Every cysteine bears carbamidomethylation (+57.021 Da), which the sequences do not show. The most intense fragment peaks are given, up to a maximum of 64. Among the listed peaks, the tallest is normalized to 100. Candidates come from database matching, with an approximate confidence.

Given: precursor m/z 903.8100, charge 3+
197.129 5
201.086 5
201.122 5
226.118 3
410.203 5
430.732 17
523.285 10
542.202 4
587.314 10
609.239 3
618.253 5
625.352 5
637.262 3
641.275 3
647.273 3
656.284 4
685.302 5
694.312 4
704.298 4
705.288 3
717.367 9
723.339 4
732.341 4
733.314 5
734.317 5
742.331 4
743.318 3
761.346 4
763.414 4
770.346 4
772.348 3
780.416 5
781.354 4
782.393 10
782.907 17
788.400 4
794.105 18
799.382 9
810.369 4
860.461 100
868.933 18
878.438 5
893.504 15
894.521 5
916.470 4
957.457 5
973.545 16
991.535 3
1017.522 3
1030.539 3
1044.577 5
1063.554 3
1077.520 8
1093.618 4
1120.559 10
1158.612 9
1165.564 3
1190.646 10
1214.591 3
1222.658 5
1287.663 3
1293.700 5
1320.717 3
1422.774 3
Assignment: PSGPALSGLLSLEAEENALPGFAEALR
How sure: almost certain
Formula: C120H193N31O40
Precursor mass error: +2.2 ppm
Cleavages seen: 13 of 26
From protein: Phosphopantothenate--cysteine ligase (PPCS, Q9HAB8)
Order not shown by the fragments: P1-A5, S7-L9, S11-L12, G21-R27
Explained peaks:
- 201.09: EA internal
- 201.12: LS internal
- 226.12: GPA internal
- 410.20: b5
- 430.73: y8^2+
- 523.29: b6
- 763.41: y7
- 780.42: b9
- 860.46: y8
- 893.50: b10
- 973.55: y9
- 1044.58: y10
- 1093.62: b12
- 1158.61: y11
- 1222.66: b13
- 1287.66: y12
- 1293.70: b14

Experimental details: The sample is from Homo sapiens. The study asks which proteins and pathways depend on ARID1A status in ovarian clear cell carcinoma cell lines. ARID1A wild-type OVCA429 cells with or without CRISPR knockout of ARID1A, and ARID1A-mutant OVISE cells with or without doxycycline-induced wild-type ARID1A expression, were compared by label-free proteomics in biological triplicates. Recorded for this sample: material: cultured cells; medium: RPMI 1640 with 10% fetal calf serum. The proteins were cleaved with trypsin. Which fragmentation method? HCD.